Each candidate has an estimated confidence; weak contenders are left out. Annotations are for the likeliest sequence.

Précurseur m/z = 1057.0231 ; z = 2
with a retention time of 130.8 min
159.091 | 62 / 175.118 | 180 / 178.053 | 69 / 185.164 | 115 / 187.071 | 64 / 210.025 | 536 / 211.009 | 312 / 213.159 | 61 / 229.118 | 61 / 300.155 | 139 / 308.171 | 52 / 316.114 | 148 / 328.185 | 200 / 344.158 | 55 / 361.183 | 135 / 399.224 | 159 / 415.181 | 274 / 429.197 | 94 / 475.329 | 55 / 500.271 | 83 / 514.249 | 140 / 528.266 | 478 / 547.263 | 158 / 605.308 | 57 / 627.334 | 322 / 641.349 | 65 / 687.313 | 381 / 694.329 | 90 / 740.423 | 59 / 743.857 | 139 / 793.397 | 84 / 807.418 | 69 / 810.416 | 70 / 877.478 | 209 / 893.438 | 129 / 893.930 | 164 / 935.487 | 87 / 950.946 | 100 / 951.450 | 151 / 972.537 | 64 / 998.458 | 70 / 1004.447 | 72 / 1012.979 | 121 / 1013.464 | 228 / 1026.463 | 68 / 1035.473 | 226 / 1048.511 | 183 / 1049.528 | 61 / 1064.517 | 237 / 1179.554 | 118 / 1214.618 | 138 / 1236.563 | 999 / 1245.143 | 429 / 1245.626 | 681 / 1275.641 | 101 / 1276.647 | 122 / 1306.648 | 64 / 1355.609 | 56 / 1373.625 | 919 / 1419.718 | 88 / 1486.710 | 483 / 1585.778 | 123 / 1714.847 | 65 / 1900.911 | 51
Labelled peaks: 175.118 (y1 +R), 361.183 (y3 +GE), 547.263 (y4 +W), 694.329 (y5 +F), 807.418 (y6 +L), 935.487 (y7 +Q), 1064.517 (y8 +E), 1179.554 (y9 +D), 1236.563 (y10 +G), 1373.625 (y11 +H), 687.313 (y11++), 1486.710 (y12 +L), 743.857 (y12++), 1585.778 (y13 +V), 793.397 (y13++), 1714.847 (y14 +E), 893.438 (y15++ +A), 1900.911 (y16 +D), 950.946 (y16++), 213.159 (b2 +VI), 328.185 (b3 +D), 399.224 (b4 +A), 528.266 (b5 +E), 627.334 (b6 +V), 740.423 (b7 +L), 877.478 (b8 +H), 1049.528 (b10 +GD), 1306.648 (b12 +EQ), 1419.718 (b13 +L), 344.158 (y3-NH3), 1355.609 (y11-H2O), 185.164 (a2), 500.271 (a5), 1048.511 (prec-NH3++), 187.071 (internal-DA), 229.118 (internal-ID), 300.155 (internal-IDA), 308.171 (internal-LHG), 316.114 (internal-DAE), 415.181 (internal-DAEV), 429.197 (internal-IDAE), 159.091 (Imm-W), 951.450 (y16++ iso1)
Ranked matches:
1) VIDAEVLHGDEQLFWGER	0.99
Chemical formula: C95H141N25O30 | Theoretical neutral mass: 2112.0276 Da | Error: +1.9 ppm | Intensity explained: 67% | Bonds covered: 15 of 17 | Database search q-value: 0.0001 | Order taken from the database: V1-I2, G16-E17

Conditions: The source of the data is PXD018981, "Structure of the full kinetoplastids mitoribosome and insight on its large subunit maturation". The study's record names Leishmania tarentolae and Trypanosoma cruzi cruzi. The digesting enzyme was trypsin. Acquired on Q Exactive.